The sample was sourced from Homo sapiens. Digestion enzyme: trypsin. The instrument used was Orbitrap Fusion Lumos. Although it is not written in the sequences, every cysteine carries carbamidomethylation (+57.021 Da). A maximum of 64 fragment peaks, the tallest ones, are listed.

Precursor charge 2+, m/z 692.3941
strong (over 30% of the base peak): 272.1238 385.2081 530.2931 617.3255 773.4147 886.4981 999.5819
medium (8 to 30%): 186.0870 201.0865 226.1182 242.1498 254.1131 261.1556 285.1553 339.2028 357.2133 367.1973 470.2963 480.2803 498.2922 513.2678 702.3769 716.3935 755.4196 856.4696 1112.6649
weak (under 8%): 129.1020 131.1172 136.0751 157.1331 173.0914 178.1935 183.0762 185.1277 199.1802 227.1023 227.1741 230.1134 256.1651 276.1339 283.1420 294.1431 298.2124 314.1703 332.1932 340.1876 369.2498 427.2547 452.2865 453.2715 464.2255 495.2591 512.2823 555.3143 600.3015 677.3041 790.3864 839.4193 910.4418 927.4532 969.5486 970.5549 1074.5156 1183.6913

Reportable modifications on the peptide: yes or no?
No, none.

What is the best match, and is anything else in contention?
* EAALILGVSPTANK, 0.99

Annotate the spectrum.
129.1020 [y1-H2O], 157.1331 [internal AL-CO], 173.0914 [a2], 183.0762 [b2-H2O], 185.1277 [internal AL], 186.0870 [internal AN], 199.1802 [internal LI-CO], 201.0865 [b2], 227.1741 [internal LI], 254.1131 [b3-H2O], 256.1651 [internal AAL], 261.1556 [y2], 272.1238 [b3], 298.2124 [internal ALI], 332.1932 [y3], 357.2133 [a4], 367.1973 [b4-H2O], 369.2498 [internal AALI], 385.2081 [b4], 470.2963 [a5], 480.2803 [b5-H2O], 498.2922 [b5], 512.2823 [y5-H2O], 513.2678 [y5-NH3], 530.2931 [y5], 600.3015 [y6-NH3], 617.3255 [y6], 716.3935 [y7], 773.4147 [y8], 886.4981 [y9], 999.5819 [y10], 1112.6649 [y11]

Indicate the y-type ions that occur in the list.
y2, y3, y5, y6, y7, y8, y9, y10 and y11.

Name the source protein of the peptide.
Mitochondrial import inner membrane translocase subunit TIM14 (DNAJC19, Q96DA6), residues 62 to 75.

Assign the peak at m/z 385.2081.
m/z 385.2081 is identified as b4, representing the first 4 residues (EAAL), charge 1+.

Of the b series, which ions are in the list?
b2, b3, b4 and b5.